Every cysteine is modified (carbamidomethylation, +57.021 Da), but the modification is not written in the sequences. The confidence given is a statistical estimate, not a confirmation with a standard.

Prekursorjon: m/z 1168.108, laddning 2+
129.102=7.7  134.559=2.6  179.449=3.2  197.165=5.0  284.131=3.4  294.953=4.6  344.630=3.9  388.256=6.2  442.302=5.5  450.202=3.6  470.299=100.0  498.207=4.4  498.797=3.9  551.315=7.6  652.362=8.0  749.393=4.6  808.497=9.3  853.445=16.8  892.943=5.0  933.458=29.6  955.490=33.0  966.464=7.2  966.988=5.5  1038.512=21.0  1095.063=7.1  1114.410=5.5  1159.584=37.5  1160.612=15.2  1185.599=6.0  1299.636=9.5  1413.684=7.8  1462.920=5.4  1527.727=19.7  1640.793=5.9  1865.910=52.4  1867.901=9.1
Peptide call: KILDPQINNNFGQSNTYQLK
Chance of being right: 99%
PTMs: none
Elemental formula: C103H163N29O33
Calculated mass: 2334.1968 Da
Explained intensity: 76%
Cleavages seen: 12 of 19
Organism: Homo sapiens
Stretches of unproven order: K1-D4, P5-Q6, G12-Q13, S14-N15, Q18-L19
Annotation:
470.299  b4
1865.910  y16
1159.584  precursor-NH3^2
933.458  y16^2
1038.512  y9
1527.727  y13
853.445  y7
1299.636  y11
808.497  b7
652.362  y5
1413.684  y12
129.102  y1-H2O
551.315  y4
1095.063  b19^2
388.256  y3
1185.599  y10
1640.793  y14
442.302  a4
892.943  b16^2
749.393  y6-NH3

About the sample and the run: Species sampled: Homo sapiens. Spectra were acquired by HCD fragmentation.